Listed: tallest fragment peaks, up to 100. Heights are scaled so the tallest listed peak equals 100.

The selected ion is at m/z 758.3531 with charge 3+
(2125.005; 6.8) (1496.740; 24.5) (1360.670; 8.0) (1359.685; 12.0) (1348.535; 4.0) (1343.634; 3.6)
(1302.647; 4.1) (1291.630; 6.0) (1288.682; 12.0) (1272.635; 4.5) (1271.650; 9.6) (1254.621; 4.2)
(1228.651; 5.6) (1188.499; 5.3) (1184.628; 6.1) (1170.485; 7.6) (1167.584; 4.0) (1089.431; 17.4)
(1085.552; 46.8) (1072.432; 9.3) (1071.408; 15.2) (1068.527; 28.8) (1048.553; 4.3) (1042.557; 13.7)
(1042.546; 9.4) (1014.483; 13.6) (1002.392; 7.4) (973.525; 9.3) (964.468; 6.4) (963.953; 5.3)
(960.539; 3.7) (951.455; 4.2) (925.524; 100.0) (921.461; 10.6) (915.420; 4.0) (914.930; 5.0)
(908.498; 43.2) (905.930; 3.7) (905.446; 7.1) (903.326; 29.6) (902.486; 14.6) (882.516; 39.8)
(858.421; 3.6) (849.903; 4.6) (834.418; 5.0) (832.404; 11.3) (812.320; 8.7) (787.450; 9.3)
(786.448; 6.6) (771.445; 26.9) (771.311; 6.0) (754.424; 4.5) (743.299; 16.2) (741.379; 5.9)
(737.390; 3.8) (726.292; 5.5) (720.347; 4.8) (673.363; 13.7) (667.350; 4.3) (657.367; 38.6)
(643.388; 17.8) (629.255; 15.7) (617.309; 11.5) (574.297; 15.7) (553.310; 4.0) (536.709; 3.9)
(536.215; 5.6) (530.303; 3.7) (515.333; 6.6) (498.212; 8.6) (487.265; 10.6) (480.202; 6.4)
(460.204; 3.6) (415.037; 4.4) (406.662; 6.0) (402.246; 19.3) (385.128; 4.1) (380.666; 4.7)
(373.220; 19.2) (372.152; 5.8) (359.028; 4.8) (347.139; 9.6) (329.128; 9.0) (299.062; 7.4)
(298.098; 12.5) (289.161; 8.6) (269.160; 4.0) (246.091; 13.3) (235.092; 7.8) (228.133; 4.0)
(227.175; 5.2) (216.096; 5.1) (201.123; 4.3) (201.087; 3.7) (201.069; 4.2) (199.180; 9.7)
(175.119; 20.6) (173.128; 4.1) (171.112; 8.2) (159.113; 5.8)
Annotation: 171.112 -> int GL; 173.128 -> int SI-CO; 175.119 -> y1; 201.123 -> int SI; 228.133 -> int LN; 246.091 -> int MN; 269.160 -> int PK(carb); 298.098 -> b2; 329.128 -> int C(cam)VS-H2O; 347.139 -> int C(cam)VS; 372.152 -> b6^2; 373.220 -> y3; 385.128 -> b3; 480.202 -> b4-H2O; 487.265 -> y4; 498.212 -> b4; 536.215 -> b9-H2O^2; 536.709 -> b9-NH3^2; 553.310 -> int PK(carb)GLN; 629.255 -> b5; 657.367 -> y6; 743.299 -> b6; 903.326 -> b7; 908.498 -> y8-NH3; 925.524 -> y8; 1002.392 -> b8; 1068.527 -> y9-NH3; 1071.408 -> b9-H2O; 1085.552 -> y9; 1089.431 -> b9; 1167.584 -> y10-NH3; 1170.485 -> b10-H2O; 1184.628 -> y10; 1188.499 -> b10; 1254.621 -> y11-NH3; 1271.650 -> y11; 1348.535 -> b11
Proposed sequence: C(cam)HSIMNC(cam)VSVC(cam)PK(carb)GLNPTR, probability 0.90
Error: +1.8 ppm
Explained intensity: 51%
Cleavages seen: 14 of 18
Observed mass: 2272.037 Da

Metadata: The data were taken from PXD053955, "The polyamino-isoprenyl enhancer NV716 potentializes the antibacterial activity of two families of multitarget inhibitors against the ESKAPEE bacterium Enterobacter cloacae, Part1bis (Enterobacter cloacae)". In terms of species, the sample is from Enterobacter cloacae. Sample details: strain: ATCC 23355; material: cell lysate; extract: streptavidin enrichment of click-labelled proteins. Digestion was done with trypsin. Acquired on Q Exactive Plus. Note that fragments of known charge are reported as if singly charged.